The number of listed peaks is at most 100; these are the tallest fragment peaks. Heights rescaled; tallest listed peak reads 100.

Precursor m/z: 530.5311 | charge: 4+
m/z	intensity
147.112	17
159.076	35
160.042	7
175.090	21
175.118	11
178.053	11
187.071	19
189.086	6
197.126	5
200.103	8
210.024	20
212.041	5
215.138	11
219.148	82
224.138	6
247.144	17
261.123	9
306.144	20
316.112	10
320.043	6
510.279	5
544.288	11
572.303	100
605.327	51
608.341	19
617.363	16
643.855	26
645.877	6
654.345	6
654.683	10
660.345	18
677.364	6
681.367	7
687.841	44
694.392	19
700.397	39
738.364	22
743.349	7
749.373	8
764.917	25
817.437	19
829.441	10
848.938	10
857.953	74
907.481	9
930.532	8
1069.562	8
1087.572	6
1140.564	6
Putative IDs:
1. SAFVGEELAKSDRPELTAAK - 99%
Mods: none
Chemical formula: C92H151N25O32
Calculated monoisotopic mass: 2118.0957 Da
Matched intensity: 68%
Backbone bonds with an ion: 10 of 19
Source protein: Electron transfer flavoprotein subunit alpha (etfA, Q9HZP7)
Protein's organism: Pseudomonas aeruginosa
Measured neutral mass: 2118.095 Da
Residues the ladder does not order: S1-A2, S11-A19
Annotated peaks:
y(1): 147.112
b(2): 159.076
int. GE: 187.071
int. LT-H2O: 197.126
int. LT: 215.138
int. FV-CO: 219.148
int. FV: 247.144
b(3): 306.144
int. GEE: 316.112
y(14) 3+: 510.279
y(10) 2+: 544.288
y(16) 3+: 572.303
y(17) 3+: 605.327
y(11) 2+: 608.341
y(12) 2+: 643.855
y(18) 3+: 654.345
y(18) 3+ isotope: 654.683
y(13) 2+: 700.397
y(14) 2+: 764.917
y(15) 2+: 829.441
y(16)-H2O 2+: 848.938
y(16) 2+: 857.953
y(17) 2+: 907.481
y(10)-H2O: 1069.562
y(10): 1087.572

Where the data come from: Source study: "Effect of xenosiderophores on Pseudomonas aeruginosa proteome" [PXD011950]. The specimen is from Pseudomonas aeruginosa PAO1. The sample: strain: PAO1; material: cell lysate; medium: iron-starvation medium. The digestion used trypsin. Spectra from Q Exactive.